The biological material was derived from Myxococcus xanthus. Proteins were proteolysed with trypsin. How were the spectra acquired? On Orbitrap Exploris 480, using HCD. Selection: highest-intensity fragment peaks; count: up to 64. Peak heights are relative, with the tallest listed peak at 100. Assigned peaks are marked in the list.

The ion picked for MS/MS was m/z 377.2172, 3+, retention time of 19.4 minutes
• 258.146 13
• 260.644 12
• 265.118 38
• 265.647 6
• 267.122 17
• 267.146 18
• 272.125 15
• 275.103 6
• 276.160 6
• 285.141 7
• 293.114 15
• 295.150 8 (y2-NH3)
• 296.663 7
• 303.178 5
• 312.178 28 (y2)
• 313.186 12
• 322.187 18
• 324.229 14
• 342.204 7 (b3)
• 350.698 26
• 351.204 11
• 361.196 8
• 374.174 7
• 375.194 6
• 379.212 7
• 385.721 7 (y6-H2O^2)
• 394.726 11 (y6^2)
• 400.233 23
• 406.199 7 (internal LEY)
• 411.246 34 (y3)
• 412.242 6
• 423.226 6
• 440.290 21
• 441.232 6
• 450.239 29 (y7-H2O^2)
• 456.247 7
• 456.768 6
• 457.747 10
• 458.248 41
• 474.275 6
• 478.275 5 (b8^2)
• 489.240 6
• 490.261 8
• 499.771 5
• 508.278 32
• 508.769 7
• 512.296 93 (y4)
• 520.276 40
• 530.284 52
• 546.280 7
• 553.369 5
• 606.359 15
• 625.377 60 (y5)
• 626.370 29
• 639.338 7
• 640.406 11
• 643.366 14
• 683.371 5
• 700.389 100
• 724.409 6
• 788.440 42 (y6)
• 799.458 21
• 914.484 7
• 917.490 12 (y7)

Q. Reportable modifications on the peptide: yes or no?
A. No, none.

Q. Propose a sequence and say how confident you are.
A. VLEYLTVHR 0.99

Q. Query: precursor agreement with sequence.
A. Computed m/z 377.2170, giving +0.6 ppm error.